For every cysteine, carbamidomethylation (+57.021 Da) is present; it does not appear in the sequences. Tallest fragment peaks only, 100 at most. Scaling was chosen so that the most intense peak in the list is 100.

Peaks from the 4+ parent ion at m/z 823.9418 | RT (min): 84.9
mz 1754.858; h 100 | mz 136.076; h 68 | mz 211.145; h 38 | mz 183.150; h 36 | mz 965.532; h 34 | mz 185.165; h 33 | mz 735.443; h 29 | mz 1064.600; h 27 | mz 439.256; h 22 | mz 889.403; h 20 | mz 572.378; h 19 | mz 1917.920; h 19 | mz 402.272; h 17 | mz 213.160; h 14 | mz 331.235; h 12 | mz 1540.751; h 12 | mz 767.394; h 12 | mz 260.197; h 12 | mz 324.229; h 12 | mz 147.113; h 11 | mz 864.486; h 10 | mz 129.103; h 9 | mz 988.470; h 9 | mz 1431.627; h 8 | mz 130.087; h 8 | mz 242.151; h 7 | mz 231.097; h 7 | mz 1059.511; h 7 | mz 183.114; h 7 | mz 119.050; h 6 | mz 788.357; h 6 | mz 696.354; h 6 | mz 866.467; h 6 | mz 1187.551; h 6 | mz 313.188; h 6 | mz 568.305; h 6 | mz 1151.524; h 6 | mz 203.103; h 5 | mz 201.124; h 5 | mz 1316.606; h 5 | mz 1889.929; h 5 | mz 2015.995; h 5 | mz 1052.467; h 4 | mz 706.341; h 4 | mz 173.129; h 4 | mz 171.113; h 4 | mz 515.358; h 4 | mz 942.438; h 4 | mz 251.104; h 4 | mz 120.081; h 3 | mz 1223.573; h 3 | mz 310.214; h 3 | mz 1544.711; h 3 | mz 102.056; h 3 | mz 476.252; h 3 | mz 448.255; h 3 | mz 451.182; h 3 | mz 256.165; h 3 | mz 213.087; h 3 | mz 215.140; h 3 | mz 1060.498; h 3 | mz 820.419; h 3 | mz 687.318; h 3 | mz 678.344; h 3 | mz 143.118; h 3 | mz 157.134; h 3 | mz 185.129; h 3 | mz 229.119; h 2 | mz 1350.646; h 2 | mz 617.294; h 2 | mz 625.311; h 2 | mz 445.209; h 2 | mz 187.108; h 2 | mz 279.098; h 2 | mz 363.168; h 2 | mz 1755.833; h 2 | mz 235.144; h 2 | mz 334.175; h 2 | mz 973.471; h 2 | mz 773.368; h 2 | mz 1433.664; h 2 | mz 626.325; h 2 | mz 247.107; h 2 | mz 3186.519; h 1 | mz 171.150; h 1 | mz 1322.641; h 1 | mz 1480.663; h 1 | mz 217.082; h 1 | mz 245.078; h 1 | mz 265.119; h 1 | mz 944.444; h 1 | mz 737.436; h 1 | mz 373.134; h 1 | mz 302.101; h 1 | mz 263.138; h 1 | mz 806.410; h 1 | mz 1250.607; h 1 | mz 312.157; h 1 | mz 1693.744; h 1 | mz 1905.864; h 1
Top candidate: IVPLLDEGAAVTTSRNDVDYVVTEYGIAALK
Confidence: very likely, 90%
Calculated monoisotopic mass: 3291.7238 Da
Error: +4.3 ppm
Intensity explained: 45%
Bonds covered: 12 of 30
Order taken from the database: I1-V2, L4-V21
Assignments: 102.06 [immonium E]; 129.10 [y1-H2O]; 130.09 [y1-NH3]; 136.08 [immonium Y]; 147.11 [y1]; 185.17 [a2]; 213.16 [b2]; 242.15 [AAV internal]; 256.17 [IAA internal]; 260.20 [y2]; 302.10 [DEG internal]; 310.21 [b3]; 313.19 [GIAA internal]; 324.23 [PLL internal]; 331.24 [y3]; 334.18 [YGI internal]; 373.13 [DEGA internal]; 402.27 [y4]; 439.26 [PLLD internal]; 451.18 [TEYG internal]; 515.36 [y5]; 572.38 [y6]; 735.44 [y7]; 864.49 [y8]; 965.53 [y9]; 1064.60 [y10]

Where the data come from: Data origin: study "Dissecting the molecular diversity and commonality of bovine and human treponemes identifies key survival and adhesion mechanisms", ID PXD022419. Sample details: material: cell pellet. The sample was digested using trypsin. Acquisition was done on Q Exactive.